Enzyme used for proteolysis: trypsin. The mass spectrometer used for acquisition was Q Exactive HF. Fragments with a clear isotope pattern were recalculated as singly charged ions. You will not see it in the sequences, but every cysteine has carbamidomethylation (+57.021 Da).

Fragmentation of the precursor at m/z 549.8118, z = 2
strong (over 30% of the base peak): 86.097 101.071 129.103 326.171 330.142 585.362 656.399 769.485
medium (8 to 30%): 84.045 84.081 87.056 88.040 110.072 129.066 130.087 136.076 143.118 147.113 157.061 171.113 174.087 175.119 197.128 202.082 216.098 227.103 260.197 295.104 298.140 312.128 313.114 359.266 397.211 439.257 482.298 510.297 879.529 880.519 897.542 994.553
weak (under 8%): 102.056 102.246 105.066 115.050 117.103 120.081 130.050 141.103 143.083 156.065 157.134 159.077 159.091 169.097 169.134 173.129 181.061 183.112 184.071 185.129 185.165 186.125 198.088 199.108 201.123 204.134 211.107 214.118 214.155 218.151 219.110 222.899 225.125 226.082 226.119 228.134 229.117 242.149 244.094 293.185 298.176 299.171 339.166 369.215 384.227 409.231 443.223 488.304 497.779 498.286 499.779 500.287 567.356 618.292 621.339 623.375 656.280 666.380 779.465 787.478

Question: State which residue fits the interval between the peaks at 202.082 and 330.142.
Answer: That is a gap of 128.060, so it matches glutamine (Q) (residue mass 128.059).

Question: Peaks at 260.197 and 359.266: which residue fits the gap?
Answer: The residue matching the gap of 99.069 is valine (V), residue mass 99.068.

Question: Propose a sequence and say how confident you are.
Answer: NSQIAPEVLK, probability 0.99

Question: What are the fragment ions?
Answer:
y6	656.40
y5	585.36
y7	769.49
imm(L/I)	86.10
imm(Q)	101.07
b3	330.14
internal-PEV	326.17
y1-18	129.10
y1	147.11
imm(E-18)	84.05
a2	174.09
y8-18	879.53
internal-PE	227.10
internal-SQ	216.10
b2	202.08
b3-18	312.13
y2	260.20
y8-17	880.52
b3-17	313.11
a1	87.06
y3	359.27
internal-PEVL	439.26
imm(K-17)	84.08
internal-APEV	397.21
y8	897.54
y1-17	130.09
internal-APE	298.14
internal-EV-28	201.12
imm(E)	102.06
y5^2+	293.19
b2-18	184.07
internal-AP	169.10
internal-QI-28	214.16
internal-PE-28	199.11
internal-EV	229.12
internal-IA-28	157.13
internal-QI	242.15
b4	443.22
internal-IA	185.13
internal-SQ-18	198.09
internal-EV-18	211.11
y4	488.30
internal-AP-28	141.10
y5-18	567.36

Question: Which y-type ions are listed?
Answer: y1, y2, y3, y4, y5, y6, y7 and y8.